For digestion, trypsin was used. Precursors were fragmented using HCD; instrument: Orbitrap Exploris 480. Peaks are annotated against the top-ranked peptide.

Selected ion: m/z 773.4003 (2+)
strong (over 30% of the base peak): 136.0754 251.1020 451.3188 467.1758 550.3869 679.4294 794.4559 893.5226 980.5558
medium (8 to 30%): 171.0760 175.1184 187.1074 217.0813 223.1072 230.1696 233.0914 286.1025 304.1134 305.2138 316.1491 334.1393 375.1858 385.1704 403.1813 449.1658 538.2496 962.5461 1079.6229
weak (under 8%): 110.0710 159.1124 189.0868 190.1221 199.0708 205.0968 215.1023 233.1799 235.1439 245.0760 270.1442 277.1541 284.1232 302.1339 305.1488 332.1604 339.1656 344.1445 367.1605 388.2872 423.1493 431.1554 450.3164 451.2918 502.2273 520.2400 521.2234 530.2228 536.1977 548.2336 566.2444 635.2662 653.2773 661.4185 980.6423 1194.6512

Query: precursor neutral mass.
Applying (m/z − 1.00728) × 2 yields 1544.786 Da.

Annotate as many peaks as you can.
794.46 is y4; 451.32 is y1; 980.56 is y6; 136.08 is imm(Y); 550.39 is y2; 679.43 is y3; 467.18 is b4; 893.52 is y5; 251.10 is b2; 304.11 is internal-STD; 223.11 is a2; 286.10 is internal-STD-H2O; 187.11 is internal-VS; 449.17 is b4-H2O; 334.14 is b3-H2O; 217.08 is internal-TD; 538.25 is a5; 403.18 is internal-STDV; 233.09 is b2-H2O; 305.21 is tag ion; 171.08 is internal-ST-H2O; 1079.62 is y7; 316.15 is internal-TDV; 962.55 is y6-H2O; 284.12 is internal-DVS-H2O; 661.42 is y3-H2O; 159.11 is internal-VS-CO; 566.24 is b5; 344.14 is internal-VDE; 215.10 is internal-DV; 548.23 is b5-H2O; 199.07 is internal-TD-H2O; 302.13 is internal-DVS; 635.27 is b6-H2O; 245.08 is internal-DE; 1194.65 is y8; 189.09 is internal-ST; 653.28 is b6

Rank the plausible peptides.
YSTDVSVDEVK(tmtpro)
Chance of being right: 99%

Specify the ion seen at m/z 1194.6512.
Ion: y8. m/z: 1194.6512. Corresponds to the last 8 residues (DVSVDEVK), charge 1+.

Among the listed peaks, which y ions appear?
y1, y2, y3, y4, y5, y6, y7 and y8.

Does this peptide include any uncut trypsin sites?
Zero missed sites.

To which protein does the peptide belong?
Glutamate dehydrogenase 2, mitochondrial (GLUD2, P49448), residues 152 to 162 (shared; other genes: 1).